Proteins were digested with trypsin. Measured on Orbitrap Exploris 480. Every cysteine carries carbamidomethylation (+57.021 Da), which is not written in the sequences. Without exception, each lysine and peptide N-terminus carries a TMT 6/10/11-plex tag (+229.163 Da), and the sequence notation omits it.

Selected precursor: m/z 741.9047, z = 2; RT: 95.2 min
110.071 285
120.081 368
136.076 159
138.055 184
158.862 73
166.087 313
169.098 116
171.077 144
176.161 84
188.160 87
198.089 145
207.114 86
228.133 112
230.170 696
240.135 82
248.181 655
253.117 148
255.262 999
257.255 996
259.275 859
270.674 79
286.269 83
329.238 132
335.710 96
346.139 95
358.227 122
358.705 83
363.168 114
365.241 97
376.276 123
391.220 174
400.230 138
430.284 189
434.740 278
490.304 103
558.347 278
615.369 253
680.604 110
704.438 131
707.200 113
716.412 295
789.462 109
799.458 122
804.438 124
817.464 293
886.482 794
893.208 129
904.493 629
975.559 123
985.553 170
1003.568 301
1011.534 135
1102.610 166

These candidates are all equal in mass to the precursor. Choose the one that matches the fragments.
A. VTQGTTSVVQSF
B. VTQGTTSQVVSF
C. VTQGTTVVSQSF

Candidate A: VTQGTTSVVQSF.

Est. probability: 99%
Fragment ions: F immonium = 120.081; y1 = 166.087; intact tag = 230.170; y2 = 253.117; b1 = 329.238; y3-H2O = 363.168; b2 = 430.284; b3 = 558.347; b4 = 615.369; b5 = 716.412; a6 = 789.462; b6-H2O = 799.458; b6 = 817.464; b7-H2O = 886.482; b7 = 904.493; b8-H2O = 985.553; b8 = 1003.568; b9 = 1102.610